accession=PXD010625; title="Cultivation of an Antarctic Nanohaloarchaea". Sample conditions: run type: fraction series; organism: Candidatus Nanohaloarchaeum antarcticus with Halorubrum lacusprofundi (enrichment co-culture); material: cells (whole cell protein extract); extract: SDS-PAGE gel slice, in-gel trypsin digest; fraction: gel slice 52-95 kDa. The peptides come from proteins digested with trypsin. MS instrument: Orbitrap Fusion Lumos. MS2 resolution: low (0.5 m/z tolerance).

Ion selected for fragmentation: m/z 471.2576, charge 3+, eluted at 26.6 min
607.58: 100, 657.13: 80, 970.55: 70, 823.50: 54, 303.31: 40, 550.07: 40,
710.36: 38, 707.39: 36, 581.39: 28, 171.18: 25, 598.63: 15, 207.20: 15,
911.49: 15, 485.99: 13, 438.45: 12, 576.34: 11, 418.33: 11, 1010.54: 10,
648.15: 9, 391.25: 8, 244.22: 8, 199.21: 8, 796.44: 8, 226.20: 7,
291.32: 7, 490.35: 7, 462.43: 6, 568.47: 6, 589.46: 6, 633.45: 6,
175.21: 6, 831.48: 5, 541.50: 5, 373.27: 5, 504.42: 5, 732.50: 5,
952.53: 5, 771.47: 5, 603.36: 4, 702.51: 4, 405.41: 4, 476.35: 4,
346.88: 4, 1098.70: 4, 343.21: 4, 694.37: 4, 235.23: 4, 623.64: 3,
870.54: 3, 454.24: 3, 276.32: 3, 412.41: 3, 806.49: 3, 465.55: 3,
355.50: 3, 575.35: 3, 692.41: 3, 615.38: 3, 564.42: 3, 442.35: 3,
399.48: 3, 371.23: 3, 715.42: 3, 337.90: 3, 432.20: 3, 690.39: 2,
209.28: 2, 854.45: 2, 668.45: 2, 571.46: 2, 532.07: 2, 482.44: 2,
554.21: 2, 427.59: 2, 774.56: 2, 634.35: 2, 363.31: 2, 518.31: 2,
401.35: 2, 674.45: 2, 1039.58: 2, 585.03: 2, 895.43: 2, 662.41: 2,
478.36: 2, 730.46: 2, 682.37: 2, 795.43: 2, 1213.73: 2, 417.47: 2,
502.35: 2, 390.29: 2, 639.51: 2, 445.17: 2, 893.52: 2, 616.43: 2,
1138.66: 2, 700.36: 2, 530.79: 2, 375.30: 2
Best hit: VVDKFLEYDKR
How sure: high, 99%
Also possible: none found
Modified residues: none | Molecular formula: C65H102N16O19 | Matched intensity: 64% | Bonds covered: 10 of 10 | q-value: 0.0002 | Observed mass: 1410.751 Da | Order taken from the database: none
Peak assignments:
171.18 → a2
175.21 → y1
199.21 → b2
303.31 → y2
412.41 → y6++
418.33 → y3
438.45 → y10+++
442.35 → b4
485.99 → y7++
550.07 → y8++
581.39 → y4
589.46 → b5
598.63 → y9-H2O++
607.58 → y9++
648.15 → y10-H2O++
657.13 → y10++
692.41 → y5-H2O
702.51 → b6
710.36 → y5
823.50 → y6
831.48 → b7
970.55 → y7
1098.70 → y8
1213.73 → y9